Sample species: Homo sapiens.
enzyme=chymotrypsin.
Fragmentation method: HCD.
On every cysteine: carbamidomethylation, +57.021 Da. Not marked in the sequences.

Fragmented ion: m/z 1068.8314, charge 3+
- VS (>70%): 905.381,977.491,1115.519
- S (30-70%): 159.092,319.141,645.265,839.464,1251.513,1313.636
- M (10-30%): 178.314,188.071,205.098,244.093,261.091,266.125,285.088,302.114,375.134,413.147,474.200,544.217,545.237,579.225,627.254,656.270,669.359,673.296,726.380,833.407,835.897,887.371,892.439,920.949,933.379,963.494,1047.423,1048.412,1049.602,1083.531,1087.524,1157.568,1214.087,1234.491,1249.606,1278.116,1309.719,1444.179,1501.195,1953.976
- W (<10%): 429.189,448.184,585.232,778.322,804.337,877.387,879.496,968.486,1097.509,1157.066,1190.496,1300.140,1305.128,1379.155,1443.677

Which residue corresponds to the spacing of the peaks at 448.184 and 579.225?
Peak-to-peak difference 131.041; matches methionine (M), residue mass 131.040.

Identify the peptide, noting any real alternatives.
  AGHYDTPYPLPKSDQIGLPDFNAGAMENW	99%

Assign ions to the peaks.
[(205.10, "y_1 +W"), (319.14, "y_2 +N"), (448.18, "y_3 +E"), (579.23, "y_4 +M"), (778.32, "y_7 +AGA"), (1251.51, "y_11"), (266.13, "b_3 +AGH"), (429.19, "b_4 +Y"), (544.22, "b_5 +D"), (645.27, "b_6 +T"), (905.38, "b_8 +PY"), (1115.52, "b_10 +PL"), (835.90, "b_15^2"), (892.44, "b_16^2 +I"), (920.95, "b_17^2 +G"), (1953.98, "b_18 +L"), (977.49, "b_18^2"), (1083.53, "b_20^2 +PD"), (1157.07, "b_21^2 +F"), (1214.09, "b_22^2 +N"), (1249.61, "b_23^2 +A"), (1278.12, "b_24^2 +G"), (1313.64, "b_25^2 +A"), (1379.16, "b_26^2 +M"), (1443.68, "b_27^2 +E"), (302.11, "y_2-NH3"), (1234.49, "y_11-NH3"), (627.25, "b_6-H2O"), (887.37, "b_8-H2O"), (1097.51, "b_10-H2O"), (968.49, "b_18-H2O^2"), (1305.13, "b_25-NH3^2"), (877.39, "a_8"), (1087.52, "a_10"), (244.09, "int(DQ)"), (261.09, "int(ME)"), (375.13, "int(MEN)"), (474.20, "int(PDFN)"), (545.24, "int(PDFNA)"), (669.36, "int(PKSDQI)"), (159.09, "imm(W)"), (1157.57, "b_21^2 iso1"), (1444.18, "b_27^2 iso1")]

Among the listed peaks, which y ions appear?
y1, y2, y3, y4, y7 and y11.

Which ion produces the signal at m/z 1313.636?
m/z 1313.636 corresponds to b_25^2, i.e. the first 25 residues (AGHYDTPYPLPKSDQIGLPDFNAGA), charge 2+.